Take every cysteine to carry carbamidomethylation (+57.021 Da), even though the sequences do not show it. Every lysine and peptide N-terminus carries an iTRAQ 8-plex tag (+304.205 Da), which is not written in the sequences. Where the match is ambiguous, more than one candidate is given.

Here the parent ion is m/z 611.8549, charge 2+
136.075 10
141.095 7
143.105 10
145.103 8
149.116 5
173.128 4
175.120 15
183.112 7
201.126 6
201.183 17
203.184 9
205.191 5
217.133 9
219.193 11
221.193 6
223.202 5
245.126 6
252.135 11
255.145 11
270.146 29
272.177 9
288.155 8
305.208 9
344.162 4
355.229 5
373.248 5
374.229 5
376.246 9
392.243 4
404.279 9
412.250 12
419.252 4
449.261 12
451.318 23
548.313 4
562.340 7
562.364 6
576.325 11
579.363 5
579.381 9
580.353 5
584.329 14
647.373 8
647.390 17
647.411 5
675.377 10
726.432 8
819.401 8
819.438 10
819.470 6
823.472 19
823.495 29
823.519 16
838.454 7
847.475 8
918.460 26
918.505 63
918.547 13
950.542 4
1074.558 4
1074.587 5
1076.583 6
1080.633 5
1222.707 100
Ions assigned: {"imm Y": 136.075, "y1": 175.120, "y2-NH3": 255.145, "y2": 272.177, "b1": 404.279, "y4": 548.313, "b3": 576.325, "y5": 647.390, "y7": 819.438, "b5": 838.454, "precursor": 1222.707}
Peptide matches: {"VGDVYIPR": 0.90}
Elemental formula: C49[13C]7H91N14[15N]O15
Monoisotopic mass: 1221.7024 Da
Cleavages seen: 6 of 7
Organism: Felis catus
Stretches of unproven order: G2-D3

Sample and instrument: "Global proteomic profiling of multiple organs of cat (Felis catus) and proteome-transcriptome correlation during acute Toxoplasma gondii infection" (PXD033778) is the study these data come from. Sample source (organism): Felis catus. The peptides come from proteins digested with trypsin. The instrument in this experiment was TripleTOF 5600.